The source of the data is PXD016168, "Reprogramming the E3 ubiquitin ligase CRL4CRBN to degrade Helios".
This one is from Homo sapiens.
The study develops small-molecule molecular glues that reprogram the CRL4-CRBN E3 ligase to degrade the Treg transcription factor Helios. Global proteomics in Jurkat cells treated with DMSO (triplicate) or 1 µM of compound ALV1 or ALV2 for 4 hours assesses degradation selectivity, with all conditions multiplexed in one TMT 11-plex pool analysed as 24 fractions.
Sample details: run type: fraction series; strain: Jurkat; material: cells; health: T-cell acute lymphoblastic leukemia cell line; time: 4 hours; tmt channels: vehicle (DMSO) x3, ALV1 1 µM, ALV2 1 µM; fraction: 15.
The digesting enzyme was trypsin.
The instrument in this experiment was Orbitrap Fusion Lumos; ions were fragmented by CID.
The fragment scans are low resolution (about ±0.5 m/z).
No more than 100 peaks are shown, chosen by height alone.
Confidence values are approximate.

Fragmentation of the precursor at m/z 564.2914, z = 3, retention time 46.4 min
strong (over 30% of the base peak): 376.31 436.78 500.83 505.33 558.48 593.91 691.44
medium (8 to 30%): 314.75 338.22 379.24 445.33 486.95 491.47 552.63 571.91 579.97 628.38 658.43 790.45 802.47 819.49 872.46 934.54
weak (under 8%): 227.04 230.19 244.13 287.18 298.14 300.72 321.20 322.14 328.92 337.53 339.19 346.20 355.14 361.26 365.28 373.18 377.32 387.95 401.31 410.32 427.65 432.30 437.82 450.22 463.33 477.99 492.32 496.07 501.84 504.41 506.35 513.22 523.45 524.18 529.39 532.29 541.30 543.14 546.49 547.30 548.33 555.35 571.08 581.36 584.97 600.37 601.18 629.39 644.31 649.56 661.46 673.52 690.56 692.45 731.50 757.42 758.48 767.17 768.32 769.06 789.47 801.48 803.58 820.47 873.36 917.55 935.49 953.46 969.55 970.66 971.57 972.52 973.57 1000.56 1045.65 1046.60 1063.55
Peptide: [+229.1629]-GGFHEDQWEK[+229.1629] (firm, 99%)
Monoisotopic mass: 1689.8517 Da
Error: +0.4 ppm
Intensity explained: 71%
Backbone bonds with an ion: 7 of 9
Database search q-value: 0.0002
Species: Homo sapiens
Precursor neutral mass: 1689.852 Da
Peak identities: b4++ at 314.75, y1 at 376.31, y1 isotope at 377.32, b5++ at 379.24, b6++ at 436.78, a3 at 463.33, b3 at 491.47, b3 isotope at 492.32, b7++ at 500.83, y2 at 505.33, y2 isotope at 506.35, precursor-H2O+++ at 558.48, b8++ at 593.91, a4 at 600.37, b4 at 628.38, b4 isotope at 629.39, b9++ at 658.43, y3 at 691.44, y3 isotope at 692.45, b5 at 757.42, b5 isotope at 758.48, y4-H2O at 801.48, y4-NH3 at 802.47, y4-NH3 isotope at 803.58, y4 at 819.49, y4 isotope at 820.47, b6 at 872.46, b6 isotope at 873.36, y5 at 934.54, y5 isotope at 935.49, b7 at 1000.56, y6 at 1063.55